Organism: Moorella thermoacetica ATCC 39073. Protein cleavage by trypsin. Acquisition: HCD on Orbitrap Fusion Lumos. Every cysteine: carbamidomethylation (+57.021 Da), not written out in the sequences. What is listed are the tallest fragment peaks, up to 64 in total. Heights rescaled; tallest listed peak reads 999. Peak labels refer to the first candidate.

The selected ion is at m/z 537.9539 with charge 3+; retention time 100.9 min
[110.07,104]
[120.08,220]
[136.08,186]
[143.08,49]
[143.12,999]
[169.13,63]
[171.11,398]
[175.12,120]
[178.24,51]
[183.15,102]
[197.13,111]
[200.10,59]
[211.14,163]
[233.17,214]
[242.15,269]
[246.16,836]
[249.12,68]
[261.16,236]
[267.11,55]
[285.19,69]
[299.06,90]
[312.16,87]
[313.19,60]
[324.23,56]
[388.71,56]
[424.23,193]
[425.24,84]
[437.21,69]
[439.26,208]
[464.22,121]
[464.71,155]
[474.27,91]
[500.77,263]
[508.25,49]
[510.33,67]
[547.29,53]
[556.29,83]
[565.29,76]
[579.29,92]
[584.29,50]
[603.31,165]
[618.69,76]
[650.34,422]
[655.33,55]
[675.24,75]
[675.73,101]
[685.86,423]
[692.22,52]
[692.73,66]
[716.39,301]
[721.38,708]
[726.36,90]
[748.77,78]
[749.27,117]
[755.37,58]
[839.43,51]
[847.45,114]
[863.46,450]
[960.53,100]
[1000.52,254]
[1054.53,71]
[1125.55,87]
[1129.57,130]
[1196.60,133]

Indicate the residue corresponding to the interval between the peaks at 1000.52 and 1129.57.
The peaks are 129.05 apart, matching glutamate (E) with residue mass 129.04.

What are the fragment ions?
| m/z | ion |
|---|---|
| 175.12 | y1 +R |
| 246.16 | y2 +A |
| 474.27 | y4 +LD |
| 603.31 | y5 +E |
| 716.39 | y6 +L |
| 863.46 | y7 +F |
| 1000.52 | y8 +H |
| 500.77 | y8(2+) |
| 1129.57 | y9 +E |
| 565.29 | y9(2+) |
| 650.34 | y11(2+) +GL |
| 685.86 | y12(2+) +A |
| 721.38 | y13(2+) +A |
| 171.11 | b2 +GL |
| 242.15 | b3 +A |
| 313.19 | b4 +A |
| 143.12 | a2 |
| 285.19 | a4 |
| 143.08 | int(AA) |
| 200.10 | int(AAG) |
| 233.17 | int(FL-CO) |
| 261.16 | int(FL) |
| 267.11 | int(EH) |
| 437.21 | int(GLEH) |
| 110.07 | imm H |
| 120.08 | imm F |

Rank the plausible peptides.
GLAAGLEHFLELDAR (near certain)

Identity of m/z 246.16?
The ion y2 gives the peak at m/z 246.16; it corresponds to the last 2 residues (AR), charge 1+.

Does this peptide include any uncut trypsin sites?
Missed sites: 0.

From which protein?
Serine--tRNA ligase (serS, Q2RMH8), residues 22 to 36 (not unique: other genes encoding it, 1).

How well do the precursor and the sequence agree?
Taking 537.9545 as the calculated m/z, the error equals -1.1 ppm.